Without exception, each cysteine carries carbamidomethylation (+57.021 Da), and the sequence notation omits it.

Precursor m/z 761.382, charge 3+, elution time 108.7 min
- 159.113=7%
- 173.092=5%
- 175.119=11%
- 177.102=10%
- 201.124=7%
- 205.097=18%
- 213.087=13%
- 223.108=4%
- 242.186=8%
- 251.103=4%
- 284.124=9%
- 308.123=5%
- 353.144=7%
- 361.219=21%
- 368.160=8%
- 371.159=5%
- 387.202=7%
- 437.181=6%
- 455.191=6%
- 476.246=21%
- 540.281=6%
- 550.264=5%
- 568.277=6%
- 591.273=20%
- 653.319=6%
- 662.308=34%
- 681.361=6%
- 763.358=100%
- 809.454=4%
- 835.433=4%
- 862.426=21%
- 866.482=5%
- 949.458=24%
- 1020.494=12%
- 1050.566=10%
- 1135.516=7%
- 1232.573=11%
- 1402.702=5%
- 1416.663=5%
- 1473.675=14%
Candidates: {"FGYSLLKGPSPDASVTADDSVR": "99%"}
Elemental formula: C100H156N26O35
Calculated mass: 2281.1226 Da
Bonds covered: 18 of 21
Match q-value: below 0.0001
Organism: Leishmania tarentolae
Order not fixed by the main ion series: F1-G2, P9-S10, S20-V21
Assignments:
ion	m/z
internal TA	173.092
y1	175.119
a2	177.102
internal SL	201.124
b2	205.097
internal PD	213.087
internal YS-CO	223.108
internal LK	242.186
internal YS	251.103
internal PDA	284.124
internal GYS	308.123
y3	361.219
b3	368.160
internal SPDA	371.159
b4-H2O	437.181
b4	455.191
y4	476.246
a5	540.281
b5-H2O	550.264
b5	568.277
y5	591.273
y6	662.308
b6	681.361
y7	763.358
b7	809.454
y8	862.426
b8	866.482
y9	949.458
y10	1020.494
b10	1050.566
y11	1135.516
y12	1232.573
b14-H2O	1402.702
y14	1416.663
y15	1473.675

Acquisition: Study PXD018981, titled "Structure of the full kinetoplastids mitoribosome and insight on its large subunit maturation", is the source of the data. Species listed for the study: Leishmania tarentolae and Trypanosoma cruzi cruzi. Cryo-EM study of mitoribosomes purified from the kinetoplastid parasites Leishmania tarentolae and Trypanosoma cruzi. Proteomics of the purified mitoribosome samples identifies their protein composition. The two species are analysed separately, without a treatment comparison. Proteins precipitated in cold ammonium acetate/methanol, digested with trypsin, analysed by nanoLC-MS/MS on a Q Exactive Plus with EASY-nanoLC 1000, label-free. For digestion, trypsin was used. Fragmentation = HCD.